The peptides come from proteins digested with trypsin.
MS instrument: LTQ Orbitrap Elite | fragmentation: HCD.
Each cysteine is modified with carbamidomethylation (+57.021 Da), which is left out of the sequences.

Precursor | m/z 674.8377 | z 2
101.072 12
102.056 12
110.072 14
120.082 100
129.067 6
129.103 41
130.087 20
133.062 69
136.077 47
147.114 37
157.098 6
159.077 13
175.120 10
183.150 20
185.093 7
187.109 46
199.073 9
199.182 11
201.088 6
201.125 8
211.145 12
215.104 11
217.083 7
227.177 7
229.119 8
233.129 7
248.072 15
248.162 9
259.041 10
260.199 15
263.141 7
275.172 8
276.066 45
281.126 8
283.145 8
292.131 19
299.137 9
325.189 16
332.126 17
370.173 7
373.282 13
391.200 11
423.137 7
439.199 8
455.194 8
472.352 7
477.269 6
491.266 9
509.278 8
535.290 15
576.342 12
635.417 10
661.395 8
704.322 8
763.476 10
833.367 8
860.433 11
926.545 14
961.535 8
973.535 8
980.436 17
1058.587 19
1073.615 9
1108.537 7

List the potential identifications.
DCFYQYVLLK, 0.99

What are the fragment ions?
immonium Q at 101.072; immonium F at 120.082; y1-18 at 129.103; y1-17 at 130.087; immonium Y at 136.077; y1 at 147.114; a2 at 248.072; y2 at 260.199; b2 at 276.066; y3 at 373.282; internal QYV at 391.200; b3 at 423.137; internal FYQ at 439.199; internal YQY at 455.194; y4 at 472.352; y5 at 635.417; y6 at 763.476; y7 at 926.545; y8 at 1073.615

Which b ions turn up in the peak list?
b2 and b3.